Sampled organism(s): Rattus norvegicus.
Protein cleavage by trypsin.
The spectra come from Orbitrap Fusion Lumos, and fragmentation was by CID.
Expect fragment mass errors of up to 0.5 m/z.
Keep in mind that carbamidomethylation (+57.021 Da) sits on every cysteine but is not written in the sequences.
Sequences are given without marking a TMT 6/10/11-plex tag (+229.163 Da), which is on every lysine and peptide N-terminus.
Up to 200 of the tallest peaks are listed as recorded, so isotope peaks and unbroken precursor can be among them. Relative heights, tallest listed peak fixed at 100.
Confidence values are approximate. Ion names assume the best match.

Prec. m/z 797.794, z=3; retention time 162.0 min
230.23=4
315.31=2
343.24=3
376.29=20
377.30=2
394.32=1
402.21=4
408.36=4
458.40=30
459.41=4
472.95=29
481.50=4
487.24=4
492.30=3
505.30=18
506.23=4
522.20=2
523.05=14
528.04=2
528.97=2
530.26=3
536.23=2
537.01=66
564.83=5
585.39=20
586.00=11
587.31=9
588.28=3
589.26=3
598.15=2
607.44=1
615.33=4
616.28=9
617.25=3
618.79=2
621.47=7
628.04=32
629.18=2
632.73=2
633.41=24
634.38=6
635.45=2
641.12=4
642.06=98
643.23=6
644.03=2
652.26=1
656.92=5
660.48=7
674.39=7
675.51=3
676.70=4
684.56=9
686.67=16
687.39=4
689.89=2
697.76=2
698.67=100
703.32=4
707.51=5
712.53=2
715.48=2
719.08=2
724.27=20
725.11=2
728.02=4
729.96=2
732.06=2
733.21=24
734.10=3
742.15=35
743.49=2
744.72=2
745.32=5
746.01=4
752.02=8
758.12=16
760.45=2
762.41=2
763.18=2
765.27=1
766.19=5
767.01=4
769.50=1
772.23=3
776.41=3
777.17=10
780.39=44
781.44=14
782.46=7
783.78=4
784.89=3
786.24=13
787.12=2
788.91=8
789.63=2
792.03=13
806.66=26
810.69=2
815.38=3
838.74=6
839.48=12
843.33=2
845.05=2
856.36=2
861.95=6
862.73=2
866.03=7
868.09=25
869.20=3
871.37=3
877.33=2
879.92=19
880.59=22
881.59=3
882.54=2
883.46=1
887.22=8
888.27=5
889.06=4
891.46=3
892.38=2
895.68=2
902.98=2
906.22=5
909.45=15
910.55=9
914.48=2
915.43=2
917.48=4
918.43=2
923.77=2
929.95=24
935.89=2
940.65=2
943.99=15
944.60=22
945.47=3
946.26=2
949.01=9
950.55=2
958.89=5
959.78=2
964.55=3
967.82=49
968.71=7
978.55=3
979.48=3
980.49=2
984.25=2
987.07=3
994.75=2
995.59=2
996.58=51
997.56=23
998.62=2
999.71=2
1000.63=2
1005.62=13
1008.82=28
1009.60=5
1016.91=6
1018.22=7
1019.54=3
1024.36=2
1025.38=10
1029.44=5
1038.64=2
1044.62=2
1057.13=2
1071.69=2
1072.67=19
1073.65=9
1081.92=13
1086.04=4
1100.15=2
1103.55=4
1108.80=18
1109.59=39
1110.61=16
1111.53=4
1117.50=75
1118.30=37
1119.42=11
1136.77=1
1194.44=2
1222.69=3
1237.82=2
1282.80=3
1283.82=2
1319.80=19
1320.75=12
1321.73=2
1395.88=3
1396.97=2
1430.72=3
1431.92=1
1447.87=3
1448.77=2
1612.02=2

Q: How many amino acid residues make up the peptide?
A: It contains 14 residues.

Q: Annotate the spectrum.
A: 376.29 y1, 505.30 y2, 633.41 y3, 780.39 y4, 909.45 y5, 996.58 y6, 1109.59 y7, 1222.69 y8, 1319.80 y9, 660.48 y9++, 1447.87 y10, 724.27 y10++, 788.91 y11++, 967.82 y12++, 1025.38 y13++, 343.24 b1, 458.40 b2, 944.60 b4, 472.95 b4++, 1072.67 b5, 537.01 b5++, 585.39 b6++, 1282.80 b7, 642.06 b7++, 1395.88 b8, 698.67 b8++, 742.15 b9++, 806.66 b10++, 879.92 b11++, 943.99 b12++, 1008.82 b13++, 616.28 y3-NH3, 891.46 y5-H2O, 978.55 y6-H2O, 733.21 b9-H2O++, 315.31 a1, 792.03 prec-H2O+++, 377.30 y1 iso1, 459.41 b2 iso1, 506.23 y2 iso1, 617.25 y3-NH3 iso1, 634.38 y3 iso1, 781.44 y4 iso1, 892.38 y5-H2O iso1, 910.55 y5 iso1, 945.47 b4 iso1, 997.56 y6 iso1, 1073.65 b5 iso1, 1110.61 y7 iso1, 1283.82 b7 iso1, 1320.75 y9 iso1, 1396.97 b8 iso1, 1448.77 y10 iso1

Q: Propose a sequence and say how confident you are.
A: IDKEQPILSEFQEK, probability 0.99

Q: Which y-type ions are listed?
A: y1, y2, y3, y4, y5, y6, y7, y8, y9, y10, y11, y12 and y13.

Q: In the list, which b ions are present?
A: b1, b2, b4, b5, b6, b7, b8, b9, b10, b11, b12 and b13.